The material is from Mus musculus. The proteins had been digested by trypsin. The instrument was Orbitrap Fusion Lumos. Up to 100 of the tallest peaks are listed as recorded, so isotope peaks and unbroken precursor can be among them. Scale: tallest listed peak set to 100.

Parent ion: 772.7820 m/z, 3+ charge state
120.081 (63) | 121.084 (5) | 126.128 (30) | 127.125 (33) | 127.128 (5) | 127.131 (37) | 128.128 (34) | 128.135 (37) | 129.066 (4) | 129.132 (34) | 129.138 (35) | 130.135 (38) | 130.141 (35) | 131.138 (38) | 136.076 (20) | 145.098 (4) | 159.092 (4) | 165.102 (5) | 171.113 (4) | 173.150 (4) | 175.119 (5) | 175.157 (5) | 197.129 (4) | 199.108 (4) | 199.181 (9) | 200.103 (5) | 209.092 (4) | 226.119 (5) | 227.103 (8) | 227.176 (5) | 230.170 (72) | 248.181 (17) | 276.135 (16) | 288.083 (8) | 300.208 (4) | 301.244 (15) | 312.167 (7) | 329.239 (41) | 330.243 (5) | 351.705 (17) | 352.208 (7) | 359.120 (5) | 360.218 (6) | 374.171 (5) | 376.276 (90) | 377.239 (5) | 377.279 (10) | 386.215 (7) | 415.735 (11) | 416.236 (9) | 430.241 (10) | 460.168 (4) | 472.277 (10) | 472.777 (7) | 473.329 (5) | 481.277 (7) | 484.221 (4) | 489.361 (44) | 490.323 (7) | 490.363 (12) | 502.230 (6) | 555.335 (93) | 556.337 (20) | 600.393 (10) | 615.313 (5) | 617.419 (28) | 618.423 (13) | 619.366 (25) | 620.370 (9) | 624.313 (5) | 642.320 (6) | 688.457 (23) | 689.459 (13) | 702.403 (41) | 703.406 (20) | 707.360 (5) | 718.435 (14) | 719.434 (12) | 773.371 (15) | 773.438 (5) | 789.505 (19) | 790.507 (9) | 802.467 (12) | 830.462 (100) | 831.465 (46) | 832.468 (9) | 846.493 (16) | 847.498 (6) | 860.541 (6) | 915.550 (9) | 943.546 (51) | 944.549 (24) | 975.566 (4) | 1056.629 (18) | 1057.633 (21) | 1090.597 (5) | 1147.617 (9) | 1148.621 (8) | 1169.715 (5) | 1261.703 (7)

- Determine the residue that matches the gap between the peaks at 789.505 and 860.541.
  The distance between the peaks is 71.036, which fits the residue mass of alanine (A), 71.037.

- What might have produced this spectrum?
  {"[+229.1629]-VPEFQLLIGDDATAQLK[+229.1629]": "99%"}

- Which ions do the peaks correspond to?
  120.081: immonium F | 121.084: immonium F isotope | 126.128: tag reporter | 127.125: tag reporter | 127.128: tag reporter | 127.131: tag reporter | 128.128: tag reporter | 128.135: tag reporter | 129.132: tag reporter | 129.138: tag reporter | 130.135: tag reporter | 130.141: tag reporter | 131.138: tag reporter | 171.113: internal IG | 199.108: internal PE-CO | 199.181: internal LL-CO | 200.103: internal AQ | 209.092: internal PE-H2O | 227.103: internal PE | 227.176: internal LL | 230.170: whole tag | 276.135: internal FQ | 288.083: internal GDD | 301.244: a1 | 329.239: b1 | 330.243: b1 isotope | 359.120: internal GDDA | 374.171: internal PEF | 376.276: y1 | 377.279: y1 isotope | 489.361: y2 | 490.363: y2 isotope | 502.230: internal PEFQ | 555.335: b3 | 556.337: b3 isotope | 600.393: y3-NH3 | 615.313: internal PEFQL | 617.419: y3 | 618.423: y3 isotope | 688.457: y4 | 689.459: y4 isotope | 702.403: b4 | 703.406: b4 isotope | 789.505: y5 | 790.507: y5 isotope | 802.467: a5 | 830.462: b5 | 831.465: b5 isotope | 832.468: b5 2nd isotope | 860.541: y6 | 915.550: a6 | 943.546: b6 | 944.549: b6 isotope | 975.566: y7 | 1056.629: b7 | 1057.633: b7 isotope | 1090.597: y8 | 1147.617: y9 | 1148.621: y9 isotope | 1169.715: b8

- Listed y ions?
  y1, y2, y3, y4, y5, y6, y7, y8 and y9.